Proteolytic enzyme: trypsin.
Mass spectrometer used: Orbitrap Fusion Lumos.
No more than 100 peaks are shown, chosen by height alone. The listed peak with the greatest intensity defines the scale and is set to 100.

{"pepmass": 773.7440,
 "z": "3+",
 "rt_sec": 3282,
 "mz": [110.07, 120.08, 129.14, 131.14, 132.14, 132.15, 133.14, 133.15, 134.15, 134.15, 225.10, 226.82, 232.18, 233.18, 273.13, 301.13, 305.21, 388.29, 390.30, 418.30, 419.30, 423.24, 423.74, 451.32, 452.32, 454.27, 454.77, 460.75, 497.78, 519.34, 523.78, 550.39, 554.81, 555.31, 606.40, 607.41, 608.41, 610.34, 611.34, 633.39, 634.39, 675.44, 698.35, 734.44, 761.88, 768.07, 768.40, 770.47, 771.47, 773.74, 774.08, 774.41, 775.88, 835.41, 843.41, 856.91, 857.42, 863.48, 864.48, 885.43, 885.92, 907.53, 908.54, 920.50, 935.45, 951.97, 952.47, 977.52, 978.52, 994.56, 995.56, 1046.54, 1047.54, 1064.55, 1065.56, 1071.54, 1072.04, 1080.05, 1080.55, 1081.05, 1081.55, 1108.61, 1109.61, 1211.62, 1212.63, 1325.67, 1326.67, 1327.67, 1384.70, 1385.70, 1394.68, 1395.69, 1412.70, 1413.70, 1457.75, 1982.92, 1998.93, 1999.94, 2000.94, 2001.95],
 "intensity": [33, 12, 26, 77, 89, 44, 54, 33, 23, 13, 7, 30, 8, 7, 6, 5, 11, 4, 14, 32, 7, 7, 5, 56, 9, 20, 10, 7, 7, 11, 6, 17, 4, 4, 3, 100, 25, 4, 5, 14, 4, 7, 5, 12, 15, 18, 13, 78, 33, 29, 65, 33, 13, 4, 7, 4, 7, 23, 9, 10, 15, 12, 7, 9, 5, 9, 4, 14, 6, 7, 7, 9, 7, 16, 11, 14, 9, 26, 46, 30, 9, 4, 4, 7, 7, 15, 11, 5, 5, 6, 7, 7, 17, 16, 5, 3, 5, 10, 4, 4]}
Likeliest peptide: [+304.2071]-ITNTEGGSFNSHYGVK[+304.2071], firm, 99%
Precursor error: -2.2 ppm; Bond coverage: 15 of 15; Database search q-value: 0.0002; Observed mass: 2318.210 Da; Order taken from the database: none
Peak assignments:
y3	607.41
tag reporter	132.14
y4	770.47
tag reporter	131.14
parent³⁺ iso1	774.08
y1	451.32
tag reporter	133.14
tag reporter	132.15
parent³⁺ iso2	774.41
tag reporter	133.15
Imm-H	110.07
y4 iso1	771.47
b1	418.30
parent³⁺	773.74
tag reporter	129.14
y3 iso1	608.41
b5	863.48
tag reporter	134.15
y5²⁺	454.27
parent-NH3³⁺	768.07
b11	1412.70
y2	550.39
b11 iso1	1413.70
b8	1064.55
b10	1325.67
b14²⁺ iso1	885.92
b3	633.39
a1	390.30
b7	977.52
tag reporter	134.15
parent-NH3³⁺ iso1	768.40
Imm-F	120.08
y5	907.53
b4	734.44
intact tag	305.21
b2	519.34
b8 iso1	1065.56
b10 iso1	1326.67
y5²⁺ iso1	454.77
b14²⁺	885.43
b5 iso1	864.48
b8-H2O	1046.54
b6	920.50
y1 iso1	452.32
int. SH	225.10
b13²⁺ iso1	857.42
b8-H2O iso1	1047.54
b11-H2O iso1	1395.69
y5 iso1	908.54
y6	994.56
b9	1211.62
b11-H2O	1394.68
y6 iso1	995.56
y6²⁺	497.78
b1 iso1	419.30
b9 iso1	1212.63
int. HY-CO	273.13
b7 iso1	978.52
a11 iso1	1385.70
a11	1384.70
b10 iso2	1327.67
int. HY	301.13
y7²⁺	554.81
b13²⁺	856.91
b3 iso1	634.39
y7	1108.61
y7²⁺ iso1	555.31
y13-NH3²⁺	835.41
y7 iso1	1109.61